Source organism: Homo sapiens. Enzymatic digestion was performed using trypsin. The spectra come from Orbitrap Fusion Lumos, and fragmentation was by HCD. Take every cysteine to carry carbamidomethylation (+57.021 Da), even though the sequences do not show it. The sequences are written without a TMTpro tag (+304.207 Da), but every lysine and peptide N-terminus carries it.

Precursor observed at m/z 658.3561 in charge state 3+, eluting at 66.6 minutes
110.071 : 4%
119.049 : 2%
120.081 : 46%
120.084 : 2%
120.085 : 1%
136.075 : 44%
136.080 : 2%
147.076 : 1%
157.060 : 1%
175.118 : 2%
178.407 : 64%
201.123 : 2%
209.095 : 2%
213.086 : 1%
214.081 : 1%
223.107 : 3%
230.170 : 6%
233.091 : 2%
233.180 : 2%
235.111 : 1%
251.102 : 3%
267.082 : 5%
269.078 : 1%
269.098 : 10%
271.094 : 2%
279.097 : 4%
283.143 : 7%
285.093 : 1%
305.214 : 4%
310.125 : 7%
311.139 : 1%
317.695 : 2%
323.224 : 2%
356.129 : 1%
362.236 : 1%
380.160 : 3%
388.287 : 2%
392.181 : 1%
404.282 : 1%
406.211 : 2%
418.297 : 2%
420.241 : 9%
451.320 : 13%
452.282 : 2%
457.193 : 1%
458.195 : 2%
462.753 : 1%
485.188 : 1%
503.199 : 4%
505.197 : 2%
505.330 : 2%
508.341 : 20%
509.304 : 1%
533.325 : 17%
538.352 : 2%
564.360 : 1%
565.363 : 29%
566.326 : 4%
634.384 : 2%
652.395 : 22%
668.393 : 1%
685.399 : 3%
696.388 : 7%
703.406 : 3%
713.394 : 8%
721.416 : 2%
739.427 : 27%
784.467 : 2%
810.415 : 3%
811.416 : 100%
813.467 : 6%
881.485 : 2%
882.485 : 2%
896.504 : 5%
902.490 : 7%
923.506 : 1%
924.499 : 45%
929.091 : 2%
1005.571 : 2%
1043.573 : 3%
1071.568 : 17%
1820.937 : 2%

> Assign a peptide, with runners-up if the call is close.
DLYDIFYSSGGK (prob. 99%)

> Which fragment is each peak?
120.081: immonium F, 136.075: immonium Y, 223.107: int(YS-CO), 233.091: int(YS-H2O), 251.102: int(YS), 279.097: int(YD), 283.143: int(FY-CO), 305.214: whole tag, 311.139: int(FY), 317.695: y4-H2O 2+, 392.181: int(LYD), 420.241: b1, 451.320: y1, 505.330: a2, 508.341: y2, 533.325: b2, 565.363: y3, 634.384: y4-H2O, 652.395: y4, 668.393: a3, 696.388: b3, 721.416: y5-H2O, 739.427: y5, 811.416: b4, 896.504: a5, 902.490: y6, 924.499: b5, 1043.573: a6, 1071.568: b6

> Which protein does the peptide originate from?
Zinc finger protein 318 (ZNF318, Q5VUA4), residues 1567 to 1578.